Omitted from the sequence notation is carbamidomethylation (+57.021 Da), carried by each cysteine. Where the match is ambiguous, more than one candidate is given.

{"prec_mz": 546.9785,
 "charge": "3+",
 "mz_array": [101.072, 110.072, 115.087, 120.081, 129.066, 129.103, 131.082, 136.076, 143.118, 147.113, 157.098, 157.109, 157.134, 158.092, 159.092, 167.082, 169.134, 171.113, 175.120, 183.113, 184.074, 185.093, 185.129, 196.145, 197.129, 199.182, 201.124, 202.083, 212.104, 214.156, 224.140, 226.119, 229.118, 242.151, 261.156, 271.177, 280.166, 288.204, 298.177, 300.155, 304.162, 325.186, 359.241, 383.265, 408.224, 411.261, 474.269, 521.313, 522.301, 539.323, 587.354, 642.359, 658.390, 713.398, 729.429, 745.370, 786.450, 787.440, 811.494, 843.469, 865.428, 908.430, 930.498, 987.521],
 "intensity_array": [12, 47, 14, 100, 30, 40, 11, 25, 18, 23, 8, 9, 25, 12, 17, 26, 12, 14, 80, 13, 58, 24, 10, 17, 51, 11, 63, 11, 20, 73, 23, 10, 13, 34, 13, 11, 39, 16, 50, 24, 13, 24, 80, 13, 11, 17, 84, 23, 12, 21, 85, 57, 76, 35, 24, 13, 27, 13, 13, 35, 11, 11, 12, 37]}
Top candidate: QIPSLIGSGGAALDALR - secure, 99%
Chemical formula: C71H123N21O23
Theoretical neutral mass: 1637.9101 Da
Share of listed intensity explained: 69%
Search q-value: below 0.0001
Source protein: RNA binding effector protein Scp160 (NCU03897, V5IM50)
Neutral mass: 1637.914 Da
Residues the ladder does not order: Q1-I2, P3-L5
Ion assignments: 101.072 -> a1, 129.066 -> GA internal, 143.118 -> IG-CO internal, 157.098 -> PS-CO internal, 157.109 -> y1-H2O, 157.134 -> AL-CO internal, 158.092 -> y1-NH3, 167.082 -> PS-H2O internal, 171.113 -> IG internal, 175.120 -> y1, 183.113 -> SL-H2O internal, 184.074 -> GSG-H2O internal, 185.093 -> PS internal, 185.129 -> AL internal, 201.124 -> SL internal, 202.083 -> GSG internal, 214.156 -> a2, 224.140 -> b2-H2O, 229.118 -> LD internal, 242.151 -> b2, 271.177 -> y2-NH3, 280.166 -> IPS-H2O internal, 288.204 -> y2, 298.177 -> IPS internal, 300.155 -> ALD internal, 359.241 -> y3, 408.224 -> b4-H2O, 411.261 -> IPSL internal, 474.269 -> y4, 521.313 -> b5-H2O, 539.323 -> b5, 587.354 -> y5, 642.359 -> y14-NH3²⁺, 658.390 -> y6, 729.429 -> y7, 786.450 -> y8, 843.469 -> y9, 930.498 -> y10, 987.521 -> y11

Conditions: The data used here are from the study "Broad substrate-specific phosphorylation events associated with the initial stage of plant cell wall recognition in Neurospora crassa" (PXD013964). The material is from Neurospora crassa. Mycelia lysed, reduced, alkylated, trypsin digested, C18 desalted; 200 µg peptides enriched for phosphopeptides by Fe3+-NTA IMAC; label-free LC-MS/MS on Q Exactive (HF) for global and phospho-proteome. Enzyme: trypsin.